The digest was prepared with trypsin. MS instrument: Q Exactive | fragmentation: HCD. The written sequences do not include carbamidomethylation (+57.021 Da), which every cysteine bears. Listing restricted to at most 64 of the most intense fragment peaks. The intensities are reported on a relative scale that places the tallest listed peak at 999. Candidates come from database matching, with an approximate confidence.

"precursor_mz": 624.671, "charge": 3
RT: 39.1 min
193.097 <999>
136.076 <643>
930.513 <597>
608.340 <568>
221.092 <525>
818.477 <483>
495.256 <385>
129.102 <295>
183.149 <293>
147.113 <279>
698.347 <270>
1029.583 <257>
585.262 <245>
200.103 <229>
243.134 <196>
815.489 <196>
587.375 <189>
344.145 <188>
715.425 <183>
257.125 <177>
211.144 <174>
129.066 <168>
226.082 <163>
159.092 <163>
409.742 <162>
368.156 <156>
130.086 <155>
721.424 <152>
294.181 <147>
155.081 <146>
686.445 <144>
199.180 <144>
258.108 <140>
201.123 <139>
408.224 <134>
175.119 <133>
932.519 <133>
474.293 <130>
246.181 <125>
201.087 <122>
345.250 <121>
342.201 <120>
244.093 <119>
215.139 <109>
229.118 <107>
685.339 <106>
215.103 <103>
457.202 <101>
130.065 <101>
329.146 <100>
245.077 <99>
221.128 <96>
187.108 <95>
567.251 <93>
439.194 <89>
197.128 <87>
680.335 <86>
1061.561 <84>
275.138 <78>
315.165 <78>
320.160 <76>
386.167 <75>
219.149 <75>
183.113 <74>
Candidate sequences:
1. AGAEGAQIIENPILSNFK (near certain)
Calculated monoisotopic mass: 1870.9789 Da; Explained intensity: 40%; Bonds covered: 16 of 17; Precursor neutral mass: 1870.991 Da; Residues whose order the peaks leave open: A1-G2
Peak assignments: 147.113 is y1 | 294.181 is y2 | 408.224 is y3 | 495.256 is y4 | 608.340 is y5 | 721.424 is y6 | 818.477 is y7 | 409.742 is y7²⁺ | 932.519 is y8 | 1061.561 is y9 | 129.066 is b2 | 200.103 is b3 | 329.146 is b4 | 386.167 is b5 | 457.202 is b6 | 585.262 is b7 | 698.347 is b8 | 129.102 is y1-H2O | 130.086 is y1-NH3 | 368.156 is b5-H2O | 439.194 is b6-H2O | 567.251 is b7-H2O | 680.335 is b8-H2O | 257.125 is int(GAQ) | 258.108 is int(GAE) | 315.165 is int(LSN)